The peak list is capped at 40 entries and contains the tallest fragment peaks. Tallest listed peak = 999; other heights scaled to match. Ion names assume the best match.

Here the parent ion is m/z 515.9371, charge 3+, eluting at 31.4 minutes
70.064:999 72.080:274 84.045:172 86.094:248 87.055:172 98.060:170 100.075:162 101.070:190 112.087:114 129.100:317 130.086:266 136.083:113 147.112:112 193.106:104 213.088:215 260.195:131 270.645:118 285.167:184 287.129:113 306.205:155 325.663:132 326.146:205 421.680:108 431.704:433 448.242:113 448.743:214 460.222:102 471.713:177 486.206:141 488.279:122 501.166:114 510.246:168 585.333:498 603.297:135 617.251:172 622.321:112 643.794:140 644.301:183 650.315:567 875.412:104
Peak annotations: 70.064 immonium P, 72.080 immonium V, 86.094 immonium L/I, 87.055 immonium N, 101.070 a2, 112.087 immonium R-NH3, 129.100 y1-H2O, 130.086 y1-NH3, 147.112 y1, 260.195 y2, 285.167 b3, 325.663 b6++, 326.146 PGGN internal, 431.704 b8++, 448.743 y9++, 488.279 y5, 585.333 y6, 622.321 y12-H2O++, 643.794 b13++, 644.301 b13++ iso1, 650.315 b6
Putative IDs:
#1 AGRPMHPDVPGGNLK (prob. 99%)
Error: +0.8 ppm
Matched intensity: 68%
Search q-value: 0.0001
Measured neutral mass: 1544.789 Da
Order not shown by the fragments: A1-R3, P4-H6, P7-D8, G11-N13

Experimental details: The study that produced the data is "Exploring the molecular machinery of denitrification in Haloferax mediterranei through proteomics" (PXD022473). The sample was taken from Haloferax mediterranei ATCC 33500. Experimental condition: strain: R-4 (ATCC 33500); material: membrane fraction (detergent micelles); genotype: wild type; treatment: anaerobic with 50 mM nitrate (denitrifying); time: 6 days anaerobic incubation; medium: 20% salt water with 0.5% yeast extract; extract: Triton X-100 solubilised membrane proteins; method: reversed-phase peptide LC, positive ESI QTOF, Auto MS/MS. The enzyme used for digestion was trypsin. The peptide ions were fragmented by CID.